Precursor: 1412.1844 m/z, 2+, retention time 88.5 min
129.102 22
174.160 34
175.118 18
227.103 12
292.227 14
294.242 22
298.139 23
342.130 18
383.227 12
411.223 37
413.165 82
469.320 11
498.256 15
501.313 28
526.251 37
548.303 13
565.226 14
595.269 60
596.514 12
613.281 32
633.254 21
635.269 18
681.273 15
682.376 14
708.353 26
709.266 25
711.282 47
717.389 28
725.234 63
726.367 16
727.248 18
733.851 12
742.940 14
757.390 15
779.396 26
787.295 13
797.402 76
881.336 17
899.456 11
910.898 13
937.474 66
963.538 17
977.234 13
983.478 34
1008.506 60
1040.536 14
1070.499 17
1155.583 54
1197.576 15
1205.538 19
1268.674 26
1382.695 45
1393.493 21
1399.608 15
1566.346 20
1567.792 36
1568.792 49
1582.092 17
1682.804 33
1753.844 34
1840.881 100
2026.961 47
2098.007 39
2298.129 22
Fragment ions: 175.118 = y1 +R, 501.313 = y4 +NVI, 717.389 = y6 +TD, 937.474 = y8 +GY, 1008.506 = y9 +A, 1155.583 = y10 +F, 1268.674 = y11 +L, 1382.695 = y12 +N, 1567.792 = y14 +GQ, 1682.804 = y15 +D, 1753.844 = y16 +A, 1840.881 = y17 +S, 2026.961 = y18 +W, 2098.007 = y19 +A, 2298.129 = y21 +SL, 342.130 = b3 +DPE, 413.165 = b4 +A, 526.251 = b5 +I, 613.281 = b6 +S, 726.367 = b7 +L, 797.402 = b8 +A, 983.478 = b9 +W, 1070.499 = b10 +S, 1197.576 = y22-NH3^2, 595.269 = b6-H2O, 708.353 = b7-H2O, 779.396 = b8-H2O, 498.256 = a5, 227.103 = internal-PE, 298.139 = internal-PEA, 411.223 = internal-PEAI, 1568.792 = y14 isotope
ID: DPEAISLAWSADGQNLFAGYTDNVIR
Probability: 99%
Chemical formula: C125H187N33O42 | Calculated monoisotopic mass: 2822.3511 Da | Precursor error: +1.1 ppm | Bonds covered: 18 of 25 | Protein: Small ribosomal subunit protein RACK1 (ASC1, P83774) | Observed mass: 2822.354 Da | Residues whose order the peaks leave open: D1-E3, G13-Q14, G19-Y20, T21-D22, N23-I25

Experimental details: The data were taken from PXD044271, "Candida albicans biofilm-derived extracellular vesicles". This one is from Candida albicans. Biofilm EVs (20 µg protein) lysed in SDS with sonication, TCA precipitated, SP3 bead cleanup, DTT/IAA, Trypsin/Lys-C digestion; nanoLC (PepMap C18) coupled to Q Exactive, data-dependent MS/MS, Mascot search against Swiss-Prot Fungi. Sample details: strain: SC5314; material: biofilm-derived extracellular vesicles; medium: RPMI 1640 with HEPES; time: 48 h biofilm growth. Enzyme: trypsin. Mass spectrometer used: Q Exactive HF.